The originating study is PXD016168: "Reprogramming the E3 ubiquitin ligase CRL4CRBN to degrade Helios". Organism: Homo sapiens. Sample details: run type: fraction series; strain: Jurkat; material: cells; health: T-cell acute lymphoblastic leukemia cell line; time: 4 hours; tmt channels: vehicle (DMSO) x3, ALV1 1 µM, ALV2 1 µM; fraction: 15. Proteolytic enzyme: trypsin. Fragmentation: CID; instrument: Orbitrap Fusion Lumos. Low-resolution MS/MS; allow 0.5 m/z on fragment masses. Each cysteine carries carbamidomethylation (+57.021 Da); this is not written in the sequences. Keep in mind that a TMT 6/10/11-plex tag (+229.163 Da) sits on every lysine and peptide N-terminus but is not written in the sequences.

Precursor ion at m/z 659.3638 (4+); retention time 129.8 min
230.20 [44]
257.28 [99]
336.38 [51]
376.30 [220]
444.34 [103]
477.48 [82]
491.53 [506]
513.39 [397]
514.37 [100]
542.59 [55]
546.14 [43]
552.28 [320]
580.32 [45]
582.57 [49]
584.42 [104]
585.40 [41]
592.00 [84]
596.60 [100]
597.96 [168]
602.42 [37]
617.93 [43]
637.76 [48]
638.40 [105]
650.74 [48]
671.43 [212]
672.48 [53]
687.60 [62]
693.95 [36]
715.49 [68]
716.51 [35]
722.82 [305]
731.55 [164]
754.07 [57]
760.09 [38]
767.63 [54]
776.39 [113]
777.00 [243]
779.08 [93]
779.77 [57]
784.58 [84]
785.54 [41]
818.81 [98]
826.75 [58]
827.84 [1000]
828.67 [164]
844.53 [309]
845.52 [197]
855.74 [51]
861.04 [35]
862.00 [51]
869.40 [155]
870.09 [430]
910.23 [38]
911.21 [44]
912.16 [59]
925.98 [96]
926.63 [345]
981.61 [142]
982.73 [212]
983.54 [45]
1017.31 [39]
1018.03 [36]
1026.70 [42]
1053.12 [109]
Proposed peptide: VDTGLEHPIGSSEWLLSAHK, 0.99
Share of listed intensity explained: 63% | Cleavages seen: 15 of 19 | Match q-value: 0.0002 | Protein: Serine/threonine-protein kinase SMG1 (SMG1, Q96Q15) | Residues: 3358-3377
Ion assignments: 257.28 y2++ | 336.38 y4++ | 376.30 y1 | 444.34 b2 | 491.53 b7++ | 513.39 y2 | 514.37 y2 iso1 | 552.28 y13+++ | 584.42 y3 | 585.40 y3 iso1 | 596.60 b9++ | 602.42 b4 | 671.43 y4 | 672.48 y4 iso1 | 693.95 y10++ | 715.49 b5 | 716.51 b5 iso1 | 722.82 y11++ | 776.39 b13++ | 779.08 y12++ | 784.58 y5 | 785.54 y5 iso1 | 827.84 y13++ | 844.53 b6 | 845.52 b6 iso1 | 869.40 b14++ | 925.98 b15++ | 981.61 b7 | 982.73 b16++